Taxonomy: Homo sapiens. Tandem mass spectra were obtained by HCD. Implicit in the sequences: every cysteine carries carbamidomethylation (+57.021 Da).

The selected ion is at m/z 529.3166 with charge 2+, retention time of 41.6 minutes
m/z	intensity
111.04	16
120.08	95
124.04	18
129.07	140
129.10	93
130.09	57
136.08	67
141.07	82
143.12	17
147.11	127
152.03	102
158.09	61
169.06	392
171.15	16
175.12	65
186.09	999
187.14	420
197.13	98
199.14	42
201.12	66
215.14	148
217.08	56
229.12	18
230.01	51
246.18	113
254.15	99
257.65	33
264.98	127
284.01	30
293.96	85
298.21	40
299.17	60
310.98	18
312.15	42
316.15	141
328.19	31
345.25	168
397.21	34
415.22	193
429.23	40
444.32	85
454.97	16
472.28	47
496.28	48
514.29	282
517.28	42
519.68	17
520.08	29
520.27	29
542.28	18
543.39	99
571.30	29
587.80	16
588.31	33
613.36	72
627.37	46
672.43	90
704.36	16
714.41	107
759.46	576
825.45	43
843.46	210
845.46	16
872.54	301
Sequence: GQISEVVVVK (99%)
Modifications: none
Molecular formula: C47H84N12O15
Precursor error: +0.7 ppm
Intensity explained: 57%
Cleavages seen: 8 of 9
From protein: Cold-inducible RNA-binding protein (CIRBP, Q14011)
Location: 30-39
Assignments:
- y1-18, 129.10
- y1-17, 130.09
- y1, 147.11
- a2, 158.09
- b2-17, 169.06
- internal-VV-28, 171.15
- b2, 186.09
- internal-VV, 199.14
- internal-IS, 201.12
- internal-SE, 217.08
- internal-EV, 229.12
- y2, 246.18
- internal-VVV, 298.21
- b3, 299.17
- internal-SEV, 316.15
- internal-EVV, 328.19
- y3, 345.25
- internal-SEVV, 415.22
- internal-ISEV, 429.23
- y4, 444.32
- y5, 543.39
- y6, 672.43
- y7, 759.46
- y8, 872.54